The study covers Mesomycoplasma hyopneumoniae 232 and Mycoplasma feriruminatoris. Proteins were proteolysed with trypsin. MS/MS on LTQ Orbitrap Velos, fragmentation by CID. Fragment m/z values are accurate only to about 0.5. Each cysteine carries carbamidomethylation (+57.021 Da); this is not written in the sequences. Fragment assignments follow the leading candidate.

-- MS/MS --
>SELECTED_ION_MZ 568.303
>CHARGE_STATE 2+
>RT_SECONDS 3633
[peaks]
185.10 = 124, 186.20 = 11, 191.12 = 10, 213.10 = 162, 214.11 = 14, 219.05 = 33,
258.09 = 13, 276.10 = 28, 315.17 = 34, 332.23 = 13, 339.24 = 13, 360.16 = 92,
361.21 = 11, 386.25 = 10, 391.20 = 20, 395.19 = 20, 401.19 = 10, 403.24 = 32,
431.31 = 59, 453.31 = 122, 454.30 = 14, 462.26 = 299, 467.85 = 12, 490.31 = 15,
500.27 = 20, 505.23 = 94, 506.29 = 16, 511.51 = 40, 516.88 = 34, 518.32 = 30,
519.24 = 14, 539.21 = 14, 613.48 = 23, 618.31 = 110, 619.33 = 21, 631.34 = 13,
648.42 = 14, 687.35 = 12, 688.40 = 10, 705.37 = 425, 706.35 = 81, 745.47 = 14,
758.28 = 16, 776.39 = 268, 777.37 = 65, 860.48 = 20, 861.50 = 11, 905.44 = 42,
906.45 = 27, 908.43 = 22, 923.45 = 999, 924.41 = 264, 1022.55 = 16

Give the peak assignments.
a2 = 185.10, b2 = 213.10, y2 = 276.10, b3 = 360.16, b3 isotope = 361.21, y3 = 391.20, a4 = 403.24, b4 = 431.31, y8-H2O++ = 453.31, y8++ = 462.26, b5-H2O = 500.27, y4 = 505.23, y4 isotope = 506.29, b5 = 518.32, b5 isotope = 519.24, b6-H2O = 613.48, y5 = 618.31, y5 isotope = 619.33, b6 = 631.34, y6 = 705.37, y6 isotope = 706.35, b7 = 745.47, y7 = 776.39, y7 isotope = 777.37, b8 = 860.48, b8 isotope = 861.50, y8-H2O = 905.44, y8 = 923.45, y8 isotope = 924.41

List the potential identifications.
LVFASINDEK
Match confidence: 0.99

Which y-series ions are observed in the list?
y2, y3, y4, y5, y6, y7 and y8.

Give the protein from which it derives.
Lppt protein (mhp384, Q600S0, Mesomycoplasma hyopneumoniae), residues 253 to 262.

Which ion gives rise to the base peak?
The peak at m/z 923.45 is assigned to y8, which represents the last 8 residues (FASINDEK), charge 1+.